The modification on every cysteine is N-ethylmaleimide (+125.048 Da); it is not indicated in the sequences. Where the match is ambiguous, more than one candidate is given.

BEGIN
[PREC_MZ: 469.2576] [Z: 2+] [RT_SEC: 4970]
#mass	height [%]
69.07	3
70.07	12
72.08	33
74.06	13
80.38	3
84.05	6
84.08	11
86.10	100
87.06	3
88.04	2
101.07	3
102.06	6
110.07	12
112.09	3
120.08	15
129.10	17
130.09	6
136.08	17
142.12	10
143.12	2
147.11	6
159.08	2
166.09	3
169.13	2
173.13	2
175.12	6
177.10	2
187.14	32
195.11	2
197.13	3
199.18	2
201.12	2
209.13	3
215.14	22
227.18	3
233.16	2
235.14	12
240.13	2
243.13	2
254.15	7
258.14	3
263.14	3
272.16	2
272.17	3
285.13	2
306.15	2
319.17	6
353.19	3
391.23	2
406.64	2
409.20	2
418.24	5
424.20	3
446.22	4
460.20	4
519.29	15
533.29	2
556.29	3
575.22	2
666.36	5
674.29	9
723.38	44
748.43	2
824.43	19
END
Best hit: ITGFTVSGR (99%)
Modified residues: none
Formula: C41H68N12O13
Calculated mass: 936.5029 Da
Bonds covered: 7 of 8
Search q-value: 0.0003
Observed mass: 936.501 Da
Residues whose order the peaks leave open: S7-G8
Annotation: imm(V) at 72.08, imm(T) at 74.06, imm(L/I) at 86.10, imm(R-NH3) at 112.09, imm(F) at 120.08, internal TG at 159.08, internal TV-CO at 173.13, y1 at 175.12, a2 at 187.14, b2-H2O at 197.13, internal TV at 201.12, b2 at 215.14, b3-H2O at 254.15, b3 at 272.16, internal TGF at 306.15, y3 at 319.17, y7-H2O++ at 353.19, y4 at 418.24, y5 at 519.29, y6 at 666.36, y7 at 723.38, y8 at 824.43

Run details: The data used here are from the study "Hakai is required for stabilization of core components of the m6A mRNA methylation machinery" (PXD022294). Organism(s): Drosophila melanogaster. The sample: strain: S2R+; material: cells; genotype: control knockdown (lacZ dsRNA). Proteins were cut into peptides with trypsin. Spectra were recorded on Q Exactive Plus using HCD fragmentation.